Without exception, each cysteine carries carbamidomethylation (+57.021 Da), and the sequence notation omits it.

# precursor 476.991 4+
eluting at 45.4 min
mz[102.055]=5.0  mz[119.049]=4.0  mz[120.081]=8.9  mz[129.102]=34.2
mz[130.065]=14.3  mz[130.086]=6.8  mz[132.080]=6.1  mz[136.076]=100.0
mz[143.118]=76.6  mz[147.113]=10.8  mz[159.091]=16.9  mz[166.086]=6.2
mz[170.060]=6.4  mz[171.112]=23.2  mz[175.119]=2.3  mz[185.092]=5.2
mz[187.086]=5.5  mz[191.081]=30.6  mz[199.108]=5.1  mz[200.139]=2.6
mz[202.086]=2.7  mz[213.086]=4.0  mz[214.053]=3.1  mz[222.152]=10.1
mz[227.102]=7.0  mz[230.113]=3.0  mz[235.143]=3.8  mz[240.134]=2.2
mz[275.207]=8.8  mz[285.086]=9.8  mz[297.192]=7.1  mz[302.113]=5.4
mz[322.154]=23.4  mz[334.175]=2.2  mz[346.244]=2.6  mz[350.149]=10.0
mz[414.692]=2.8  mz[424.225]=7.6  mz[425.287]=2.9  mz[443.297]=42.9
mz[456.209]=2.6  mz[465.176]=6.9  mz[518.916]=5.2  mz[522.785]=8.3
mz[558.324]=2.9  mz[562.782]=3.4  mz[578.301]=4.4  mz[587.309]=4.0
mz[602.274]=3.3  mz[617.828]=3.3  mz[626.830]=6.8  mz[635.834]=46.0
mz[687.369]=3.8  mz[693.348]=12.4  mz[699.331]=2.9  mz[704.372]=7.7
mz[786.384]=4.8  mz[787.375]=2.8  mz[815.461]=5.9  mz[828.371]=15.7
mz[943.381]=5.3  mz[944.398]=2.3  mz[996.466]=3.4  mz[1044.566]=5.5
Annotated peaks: 147.113 -> y1, 275.207 -> y2, 346.244 -> y3, 443.297 -> y4, 222.152 -> y4++, 558.324 -> y5, 687.369 -> y6, 815.461 -> y7, 1044.566 -> y9, 522.785 -> y9++, 587.309 -> y10++, 635.834 -> y11++, 424.225 -> y11+++, 693.348 -> y12++, 786.384 -> y13++, 171.112 -> b2, 334.175 -> b3, 129.102 -> y1-H2O, 130.086 -> y1-NH3, 425.287 -> y4-H2O, 578.301 -> y10-H2O++, 626.830 -> y11-H2O++, 143.118 -> a2, 185.092 -> internal-DP-CO, 199.108 -> internal-PE-CO, 200.139 -> internal-AK, 213.086 -> internal-DP, 227.102 -> internal-PE, 230.113 -> internal-TQ, 297.192 -> internal-PAK, 302.113 -> internal-WD, 322.154 -> internal-YW-CO, 350.149 -> internal-YW, 456.209 -> internal-PETQ, 465.176 -> internal-YWD, 102.055 -> immonium E, 136.076 -> immonium Y, 159.091 -> immonium W
Sequences that fit:
  AVYWDPETQKEDPAKK (prob. 99%)
Modified residues: none
Theoretical neutral mass: 1903.9316 Da
Intensity explained: 77%
Cleavages seen: 13 of 15
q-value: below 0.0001
Measured neutral mass: 1903.935 Da

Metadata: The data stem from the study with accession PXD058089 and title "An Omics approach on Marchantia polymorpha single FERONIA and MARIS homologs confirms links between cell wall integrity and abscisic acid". The material is from Marchantia polymorpha. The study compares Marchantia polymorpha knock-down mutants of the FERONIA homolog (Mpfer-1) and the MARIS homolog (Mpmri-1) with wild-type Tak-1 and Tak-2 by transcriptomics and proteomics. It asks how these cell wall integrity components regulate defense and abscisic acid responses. Experimental condition: run type: fraction series; material: thallus with rhizoids; pooled conditions: Tak-1, Tak-2, Mpfer-1, Mpmri-1; extract: strong cation exchange fractionation; fraction: SCX fraction 8. The digest was prepared with trypsin. The peptide ions were fragmented by HCD; the mass spectrometer was Q Exactive Plus.